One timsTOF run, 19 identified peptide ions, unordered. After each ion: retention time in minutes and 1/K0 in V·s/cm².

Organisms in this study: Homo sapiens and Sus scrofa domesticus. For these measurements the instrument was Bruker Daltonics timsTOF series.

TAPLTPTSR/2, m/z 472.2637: 11.9 min, 1/K0 0.777
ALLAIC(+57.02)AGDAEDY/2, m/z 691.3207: 42.4 min, 1/K0 0.927
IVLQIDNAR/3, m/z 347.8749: 27.3 min, 1/K0 0.690
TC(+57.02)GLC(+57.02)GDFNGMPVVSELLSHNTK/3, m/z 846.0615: 63.9 min, 1/K0 0.899
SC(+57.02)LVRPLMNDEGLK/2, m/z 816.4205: 33.9 min, 1/K0 1.005
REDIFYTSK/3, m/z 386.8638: 19.0 min, 1/K0 0.719
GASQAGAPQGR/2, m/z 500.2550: 2.5 min, 1/K0 0.802
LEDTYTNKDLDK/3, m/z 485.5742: 17.4 min, 1/K0 0.723
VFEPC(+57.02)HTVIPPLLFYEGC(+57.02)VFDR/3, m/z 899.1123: 71.5 min, 1/K0 0.961
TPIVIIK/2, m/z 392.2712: 27.4 min, 1/K0 0.750
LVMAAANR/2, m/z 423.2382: 13.1 min, 1/K0 0.744
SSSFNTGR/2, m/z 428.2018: 5.0 min, 1/K0 0.731
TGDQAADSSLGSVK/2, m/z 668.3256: 15.3 min, 1/K0 0.894
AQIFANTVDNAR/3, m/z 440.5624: 24.9 min, 1/K0 0.725
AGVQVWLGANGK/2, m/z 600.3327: 31.9 min, 1/K0 0.857
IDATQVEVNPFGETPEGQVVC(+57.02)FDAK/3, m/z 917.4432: 52.7 min, 1/K0 0.966
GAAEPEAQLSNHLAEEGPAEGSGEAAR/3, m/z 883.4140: 30.5 min, 1/K0 0.902
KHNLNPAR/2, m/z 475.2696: 2.7 min, 1/K0 0.785
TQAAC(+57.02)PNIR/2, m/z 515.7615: 11.3 min, 1/K0 0.790